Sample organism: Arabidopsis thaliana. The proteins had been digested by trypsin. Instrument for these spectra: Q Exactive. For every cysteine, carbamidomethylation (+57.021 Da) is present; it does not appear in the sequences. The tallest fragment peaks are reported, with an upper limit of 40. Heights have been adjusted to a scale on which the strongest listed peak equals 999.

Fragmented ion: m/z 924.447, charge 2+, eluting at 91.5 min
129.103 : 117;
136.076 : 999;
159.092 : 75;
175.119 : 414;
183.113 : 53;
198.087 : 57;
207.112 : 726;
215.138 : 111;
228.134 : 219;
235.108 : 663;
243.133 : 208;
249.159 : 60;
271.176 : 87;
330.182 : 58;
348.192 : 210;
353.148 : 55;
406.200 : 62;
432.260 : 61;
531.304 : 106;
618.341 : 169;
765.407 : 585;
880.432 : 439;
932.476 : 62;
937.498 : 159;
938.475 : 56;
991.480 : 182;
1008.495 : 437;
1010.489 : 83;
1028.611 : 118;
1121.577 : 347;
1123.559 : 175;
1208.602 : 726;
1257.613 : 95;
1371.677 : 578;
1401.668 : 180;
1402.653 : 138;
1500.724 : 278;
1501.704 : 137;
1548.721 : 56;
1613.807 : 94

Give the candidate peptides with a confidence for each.
* AYLEYSLQDFSGWLR, 0.99

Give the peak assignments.
immonium Y 136.076, immonium W 159.092, y1+ 175.119, a2+ 207.112, LE-CO internal 215.138, b2+ 235.108, LE internal 243.133, y2-NH3+ 271.176, b3-H2O+ 330.182, b3+ 348.192, YLE internal 406.200, y4+ 531.304, y5+ 618.341, y6+ 765.407, y7+ 880.432, y8-NH3+ 991.480, y8+ 1008.495, y9+ 1121.577, y10+ 1208.602, y11+ 1371.677, y12+ 1500.724, y13+ 1613.807